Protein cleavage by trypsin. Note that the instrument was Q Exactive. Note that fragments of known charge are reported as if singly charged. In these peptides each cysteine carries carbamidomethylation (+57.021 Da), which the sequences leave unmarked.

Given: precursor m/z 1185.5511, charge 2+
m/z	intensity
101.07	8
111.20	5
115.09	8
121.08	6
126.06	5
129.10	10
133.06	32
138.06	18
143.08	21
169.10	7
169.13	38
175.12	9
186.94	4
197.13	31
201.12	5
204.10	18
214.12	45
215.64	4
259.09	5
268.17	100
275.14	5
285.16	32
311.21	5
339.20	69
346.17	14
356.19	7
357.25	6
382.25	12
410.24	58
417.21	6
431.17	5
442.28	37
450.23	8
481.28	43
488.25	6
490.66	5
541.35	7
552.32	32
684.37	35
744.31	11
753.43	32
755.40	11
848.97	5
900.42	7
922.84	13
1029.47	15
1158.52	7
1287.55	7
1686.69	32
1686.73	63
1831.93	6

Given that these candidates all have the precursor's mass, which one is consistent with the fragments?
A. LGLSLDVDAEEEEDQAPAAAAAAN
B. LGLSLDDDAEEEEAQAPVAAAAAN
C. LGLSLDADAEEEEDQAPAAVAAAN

B - LGLSLDDDAEEEEAQAPVAAAAAN.

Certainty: high, 99%
Identified fragments:
- y1, 133.06
- y2, 204.10
- y3, 275.14
- y4, 346.17
- y5, 417.21
- y6, 488.25
- y8, 684.37
- y9, 755.40
- b9, 900.42
- b10, 1029.47
- b11, 1158.52
- b12, 1287.55
- b16, 1686.73
- int AAA, 214.12
- int APV, 268.17
- int AAAA, 285.16
- int APVA, 339.20
- int PVAAA, 410.24
- int PVAAAA, 481.28
- Q immonium, 101.07